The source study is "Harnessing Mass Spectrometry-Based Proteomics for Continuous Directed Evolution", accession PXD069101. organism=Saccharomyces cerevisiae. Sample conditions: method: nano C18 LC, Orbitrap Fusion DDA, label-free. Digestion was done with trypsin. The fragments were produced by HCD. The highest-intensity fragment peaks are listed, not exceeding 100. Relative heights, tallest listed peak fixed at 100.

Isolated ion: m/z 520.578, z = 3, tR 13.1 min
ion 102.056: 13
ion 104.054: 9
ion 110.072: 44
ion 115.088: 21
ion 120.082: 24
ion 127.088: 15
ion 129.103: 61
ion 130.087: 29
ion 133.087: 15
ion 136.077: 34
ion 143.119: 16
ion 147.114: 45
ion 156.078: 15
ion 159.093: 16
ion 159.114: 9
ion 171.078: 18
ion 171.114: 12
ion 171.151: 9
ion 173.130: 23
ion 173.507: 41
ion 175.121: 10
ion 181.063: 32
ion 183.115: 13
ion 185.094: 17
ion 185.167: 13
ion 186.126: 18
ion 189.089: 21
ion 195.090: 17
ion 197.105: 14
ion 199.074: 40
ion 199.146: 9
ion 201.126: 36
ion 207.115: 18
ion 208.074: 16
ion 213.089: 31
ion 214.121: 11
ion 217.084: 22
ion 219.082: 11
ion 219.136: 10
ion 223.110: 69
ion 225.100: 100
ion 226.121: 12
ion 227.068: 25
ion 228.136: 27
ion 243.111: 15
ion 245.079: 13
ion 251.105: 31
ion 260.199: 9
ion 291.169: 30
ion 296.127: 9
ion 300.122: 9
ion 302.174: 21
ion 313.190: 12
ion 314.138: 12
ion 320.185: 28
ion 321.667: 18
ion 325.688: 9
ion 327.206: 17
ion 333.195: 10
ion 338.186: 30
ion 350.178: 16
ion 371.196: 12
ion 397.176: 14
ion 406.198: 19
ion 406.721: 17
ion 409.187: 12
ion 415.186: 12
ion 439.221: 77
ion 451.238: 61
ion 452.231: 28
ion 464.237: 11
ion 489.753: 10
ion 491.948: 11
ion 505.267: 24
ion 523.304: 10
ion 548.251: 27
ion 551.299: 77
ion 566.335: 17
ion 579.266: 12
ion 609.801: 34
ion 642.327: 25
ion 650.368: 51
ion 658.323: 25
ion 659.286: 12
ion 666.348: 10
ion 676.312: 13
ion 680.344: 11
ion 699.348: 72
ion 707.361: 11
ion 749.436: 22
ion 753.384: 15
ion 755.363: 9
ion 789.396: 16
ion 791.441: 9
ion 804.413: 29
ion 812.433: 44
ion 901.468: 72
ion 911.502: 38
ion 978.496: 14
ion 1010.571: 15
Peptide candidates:
- EDPDTTPPKDMWK, probability 0.99
Monoisotopic mass: 1558.6974 Da
Share of listed intensity explained: 25%
Bonds covered: 9 of 12
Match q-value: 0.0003
Protein: Argininosuccinate synthase (ARG1, P22768)
Position in protein: 195-207
Neutral mass: 1558.712 Da
Order not fixed by the main ion series: E1-D2, D4-T6
Explained peaks:
a_1 102.056
M immonium 104.054
y_1-H2O 129.103
y_1-NH3 130.087
y_1 147.114
W immonium 159.093
a_2 217.084
b_2-H2O 227.068
b_2 245.079
a_3 314.138
y_2 333.195
y_11+++ 439.221
y_7++ 451.238
y_3 464.237
y_4 579.266
y_10++ 609.801
y_11++ 658.323
y_5 707.361
y_6 804.413
y_7 901.468